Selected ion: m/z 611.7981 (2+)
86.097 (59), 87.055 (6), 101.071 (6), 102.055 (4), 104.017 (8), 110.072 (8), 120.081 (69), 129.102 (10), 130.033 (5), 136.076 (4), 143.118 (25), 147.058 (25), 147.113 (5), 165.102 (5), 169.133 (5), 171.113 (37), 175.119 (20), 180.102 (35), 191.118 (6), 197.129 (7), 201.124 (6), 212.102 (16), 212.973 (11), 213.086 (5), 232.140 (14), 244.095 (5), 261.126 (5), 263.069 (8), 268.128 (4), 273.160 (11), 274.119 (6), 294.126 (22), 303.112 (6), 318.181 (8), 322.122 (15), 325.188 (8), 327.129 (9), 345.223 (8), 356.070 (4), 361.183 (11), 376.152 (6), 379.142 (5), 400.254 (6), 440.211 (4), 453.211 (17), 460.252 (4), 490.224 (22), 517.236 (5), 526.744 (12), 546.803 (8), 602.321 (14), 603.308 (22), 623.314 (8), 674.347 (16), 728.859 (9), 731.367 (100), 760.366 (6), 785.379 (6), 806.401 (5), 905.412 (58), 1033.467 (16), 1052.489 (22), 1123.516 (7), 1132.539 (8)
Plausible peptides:
1) VAFC(+71.04)GAIEEGR [99%]
Molecular formula: C52H83N15O17S | Monoisotopic mass: 1221.5812 Da | Precursor error: +0.4 ppm | Backbone bonds with an ion: 10 of 10 | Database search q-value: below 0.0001 | Observed mass: 1221.582 Da | Stretches of unproven order: none
Identified fragments: 731.367 = y7, 120.081 = F immonium, 86.097 = L/I immonium, 905.412 = y8, 171.113 = b2, 143.118 = a2, 294.126 = int(FC(+71.04)-CO), 603.308 = y5, 490.224 = y4, 1052.489 = y9, 175.119 = y1, 453.211 = y8^2, 674.347 = y6, 322.122 = int(FC(+71.04)), 232.140 = y2, 526.744 = y9^2, 361.183 = y3, 318.181 = b3, 1123.516 = y10, 303.112 = int(C(+71.04)GA), 379.142 = int(FC(+71.04)G), 102.055 = E immonium
Likely also present: IM(+15.99)DPNIVGSEHYDVAR/3 at m/z 611.29, with 261.126 = b2, 345.223 = y3, 376.152 = b3, 460.252 = y4, 623.314 = y5, 1033.467 = y9, 1132.539 = y10

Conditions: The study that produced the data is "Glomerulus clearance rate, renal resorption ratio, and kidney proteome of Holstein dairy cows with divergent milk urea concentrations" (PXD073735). Origin (species): Bos taurus. Conditions of this sample: strain: German Holstein; material: kidney cortex and medulla; medium: total mixed ration, 15% crude protein. Protease: trypsin. Note that the instrument was Q Exactive HF.